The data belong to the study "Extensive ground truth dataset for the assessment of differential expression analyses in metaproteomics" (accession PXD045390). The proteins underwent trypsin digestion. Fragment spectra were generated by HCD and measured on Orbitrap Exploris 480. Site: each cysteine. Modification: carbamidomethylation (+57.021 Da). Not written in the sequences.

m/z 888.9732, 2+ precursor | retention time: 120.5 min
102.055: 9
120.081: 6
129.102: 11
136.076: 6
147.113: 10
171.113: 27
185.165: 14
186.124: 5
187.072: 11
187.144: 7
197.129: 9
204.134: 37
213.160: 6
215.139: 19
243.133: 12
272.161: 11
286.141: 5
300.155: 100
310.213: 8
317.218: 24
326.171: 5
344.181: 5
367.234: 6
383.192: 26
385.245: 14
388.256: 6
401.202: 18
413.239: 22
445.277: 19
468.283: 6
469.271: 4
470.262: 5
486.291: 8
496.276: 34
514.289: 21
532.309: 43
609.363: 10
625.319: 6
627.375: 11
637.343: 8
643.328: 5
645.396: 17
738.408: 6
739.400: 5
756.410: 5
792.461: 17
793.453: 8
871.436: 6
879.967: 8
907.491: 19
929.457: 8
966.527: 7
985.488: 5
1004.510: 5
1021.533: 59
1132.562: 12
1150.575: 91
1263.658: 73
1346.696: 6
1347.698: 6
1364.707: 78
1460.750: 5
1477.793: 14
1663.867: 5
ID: IGELTLENDFLSGALGK
Posterior probability: 99%
Formula: C79H129N19O27
Precursor error: +0.7 ppm
Order taken from the database: none
Matched peaks:
- 102.06: imm. E
- 120.08: imm. F
- 129.10: y1-H2O
- 147.11: y1
- 171.11: b2
- 186.12: y2-H2O
- 187.07: int. GE
- 187.14: int. LT-CO
- 197.13: int. LT-H2O
- 204.13: y2
- 215.14: int. LT
- 243.13: int. EL
- 272.16: a3
- 300.16: b3
- 317.22: y3
- 326.17: int. ELT-H2O
- 344.18: int. ELT
- 385.25: a4
- 388.26: y4
- 401.20: int. GELT
- 413.24: b4
- 445.28: y5
- 486.29: a5
- 496.28: b5-H2O
- 514.29: b5
- 532.31: y6
- 609.36: b6-H2O
- 627.38: b6
- 645.40: y7
- 738.41: b7-H2O
- 739.40: y14++
- 756.41: b7
- 792.46: y8
- 879.97: p-H2O++
- 907.49: y9
- 985.49: b9
- 1004.51: y10-NH3
- 1021.53: y10
- 1132.56: b10
- 1150.58: y11
- 1263.66: y12
- 1346.70: y13-H2O
- 1347.70: y13-H2O isotope
- 1364.71: y13
- 1477.79: y14
- 1663.87: y16